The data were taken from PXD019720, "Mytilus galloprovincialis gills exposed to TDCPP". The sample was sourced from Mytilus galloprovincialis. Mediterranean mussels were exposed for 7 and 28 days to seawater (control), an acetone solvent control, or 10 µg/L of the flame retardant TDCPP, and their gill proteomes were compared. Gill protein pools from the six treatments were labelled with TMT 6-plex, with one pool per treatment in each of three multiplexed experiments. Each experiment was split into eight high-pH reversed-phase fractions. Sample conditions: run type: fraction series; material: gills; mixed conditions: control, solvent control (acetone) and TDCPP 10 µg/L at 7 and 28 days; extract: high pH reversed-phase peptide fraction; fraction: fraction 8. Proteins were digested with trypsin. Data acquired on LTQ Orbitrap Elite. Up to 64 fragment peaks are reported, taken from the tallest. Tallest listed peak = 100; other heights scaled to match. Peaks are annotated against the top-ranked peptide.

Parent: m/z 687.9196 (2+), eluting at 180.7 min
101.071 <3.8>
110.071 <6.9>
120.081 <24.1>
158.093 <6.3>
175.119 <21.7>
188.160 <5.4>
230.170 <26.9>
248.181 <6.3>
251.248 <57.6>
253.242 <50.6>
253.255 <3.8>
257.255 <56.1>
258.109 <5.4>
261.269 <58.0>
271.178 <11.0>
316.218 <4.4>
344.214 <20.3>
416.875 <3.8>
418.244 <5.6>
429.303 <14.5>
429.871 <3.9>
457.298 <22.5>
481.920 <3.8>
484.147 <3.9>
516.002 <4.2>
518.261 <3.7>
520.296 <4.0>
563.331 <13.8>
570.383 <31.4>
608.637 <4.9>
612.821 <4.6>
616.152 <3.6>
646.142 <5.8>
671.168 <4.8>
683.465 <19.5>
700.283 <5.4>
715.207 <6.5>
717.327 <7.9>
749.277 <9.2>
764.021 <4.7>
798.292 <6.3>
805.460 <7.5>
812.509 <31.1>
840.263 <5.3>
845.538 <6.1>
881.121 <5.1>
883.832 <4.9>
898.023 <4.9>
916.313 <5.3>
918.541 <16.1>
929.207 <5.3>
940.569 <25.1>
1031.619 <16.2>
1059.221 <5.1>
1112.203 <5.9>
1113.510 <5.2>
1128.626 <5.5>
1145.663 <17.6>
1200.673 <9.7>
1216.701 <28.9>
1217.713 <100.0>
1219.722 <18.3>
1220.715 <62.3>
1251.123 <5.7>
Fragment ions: {"175.12": "y1 +R", "563.33": "y4 +QFL", "805.46": "y6 +LE", "918.54": "y7 +L", "1031.62": "y8 +I", "344.21": "b1 +[+229.1629]-N", "457.30": "b2 +I", "570.38": "b3 +L", "683.47": "b4 +L", "812.51": "b5 +E", "940.57": "b6 +Q", "158.09": "y1-17", "271.18": "y2-17", "418.24": "y3-17", "316.22": "a1", "429.30": "a2", "518.26": "internal-LEQF", "101.07": "Imm-Q", "120.08": "Imm-F", "230.17": "intact tag"}
Candidate sequences:
1) [+229.1629]-NILLEQFLR, probability 0.99
Molecular formula: C61[13C]4H108N15[15N]O16 | Monoisotopic mass: 1373.8234 Da | Backbone bonds with an ion: 7 of 8 | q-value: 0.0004 | Neutral mass: 1373.825 Da | Order not shown by the fragments: F7-L8